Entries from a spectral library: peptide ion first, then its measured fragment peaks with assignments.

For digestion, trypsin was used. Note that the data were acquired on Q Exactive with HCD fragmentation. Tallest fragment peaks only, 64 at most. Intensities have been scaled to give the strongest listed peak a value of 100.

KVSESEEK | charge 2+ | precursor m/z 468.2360
70.066	2	?
72.082	5	imm V
78.701	3	?
84.045	4	imm E-18
84.081	66	imm K-17
86.097	2	?
89.709	2	?
96.871	3	?
101.071	3	?
101.108	8	a1
102.056	4	imm E
110.072	4	?
112.087	1	?
129.066	3	?
129.102	100	y1-18
130.086	9	y1-17
133.043	5	?
136.076	6	?
147.076	1	?
147.113	18	y1
175.119	4	?
181.097	3	?
183.149	13	?
200.140	2	?
200.175	2	a2
210.161	2	b2-18
211.144	6	b2-17
217.082	2	int SE
228.171	6	b2
232.140	2	?
240.099	4	?
240.135	3	?
258.110	2	?
258.145	11	y2-18
276.156	17	y2
286.634	2	?
310.176	5	?
346.125	2	int ESE
392.682	2	?
397.666	2	?
400.131	2	?
406.178	6	?
411.532	4	?
412.233	7	?
415.148	1	?
415.194	5	?
432.863	2	?
433.156	2	int SESE
435.732	1	?
444.247	1	b4
450.227	3	?
450.721	4	?
458.740	3	?
459.238	6	?
459.725	46	prec-17^2
492.229	7	y4
501.238	2	?
572.258	5	?
621.273	3	y5
642.310	2	b6-18
660.318	6	b6
708.304	53	y6
789.359	4	b7
807.373	30	y7
Est. probability: 99%